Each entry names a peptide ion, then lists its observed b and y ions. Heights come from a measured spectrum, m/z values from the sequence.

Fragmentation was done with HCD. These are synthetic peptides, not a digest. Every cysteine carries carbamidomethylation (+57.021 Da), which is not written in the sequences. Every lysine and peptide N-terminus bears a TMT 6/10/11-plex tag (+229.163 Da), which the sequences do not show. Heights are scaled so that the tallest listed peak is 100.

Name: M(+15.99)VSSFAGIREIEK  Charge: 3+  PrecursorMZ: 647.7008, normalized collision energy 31
253.163 6 y2++
309.705 4 y3++
376.276 68 y1+
377.206 29 b1+
452.277 10 y5++
476.274 11 b2+
505.318 69 y2+
508.819 7 y6++
537.329 10 y7++
563.306 7 b3+
572.848 12 y8++
597.829 29 b9++
618.402 54 y3+
646.382 23 y9++
650.338 12 b4+
662.350 13 b10++
689.898 28 y10++
718.892 6 b11++
733.414 82 y11++
747.445 67 y4+
782.948 100 y12++
797.406 14 b5+
868.444 20 b6+
925.465 41 b7+
1038.549 9 b8+
1565.819 7 b12+

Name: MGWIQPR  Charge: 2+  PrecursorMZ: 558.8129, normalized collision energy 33
175.119 36 y1+
272.172 60 y2+
361.211 58 b1+
400.230 15 y3+
418.232 24 b2+
513.314 16 y4+
604.311 100 b3+
699.394 11 y5+
717.396 71 b4+
756.415 53 y6+
845.454 78 b5+
942.507 7 b6+

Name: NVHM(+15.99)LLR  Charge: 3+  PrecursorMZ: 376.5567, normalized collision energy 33
175.119 34 y1+
288.203 13 y2+
290.674 38 b3++
344.213 58 b1+
364.192 8 b4++
401.287 33 y3+
443.282 100 b2+
548.323 9 y4+
580.340 8 b3+

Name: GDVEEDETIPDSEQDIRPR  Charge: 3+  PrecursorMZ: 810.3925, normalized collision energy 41
175.119 21 y1+
214.640 2 y3++
271.182 66 y4++
272.172 46 y2+
287.192 7 b1+
328.696 2 y5++
392.725 8 y6++
402.219 77 b2+
428.273 4 y3+
457.246 2 y7++
500.762 32 y8++
501.287 56 b3+
541.357 31 y4+
558.276 1 y9++
606.802 18 y10++
630.330 75 b4+
656.384 4 y5+
663.344 2 y11++
759.372 36 b5+
778.389 2 y13++
784.442 4 y6+
874.399 100 b6+
1000.517 9 y8+
1003.442 43 b7+
1104.489 16 b8+
1115.544 2 y9+
1212.597 12 y10+
1217.573 2 b9+

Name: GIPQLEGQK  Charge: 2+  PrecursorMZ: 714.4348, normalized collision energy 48
287.192 100 b1+
376.276 11 y1+
400.276 18 b2+
504.334 2 y2+
561.356 6 y3+
625.387 3 b4+
690.398 3 y4+
803.482 2 y5+

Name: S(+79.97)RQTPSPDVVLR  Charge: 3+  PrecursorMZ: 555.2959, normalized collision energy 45
175.119 100 y1+
277.138 3 b2++
288.203 12 y2+
301.187 4 y5++
349.713 7 y6++
387.271 12 y3+
393.229 12 y7++
397.169 12 b1+
486.340 74 y4+
589.774 8 b8++
601.367 24 y5+
698.420 39 y6+
785.452 14 y7+
882.504 27 y8+
983.552 4 y9+
1111.611 3 y10+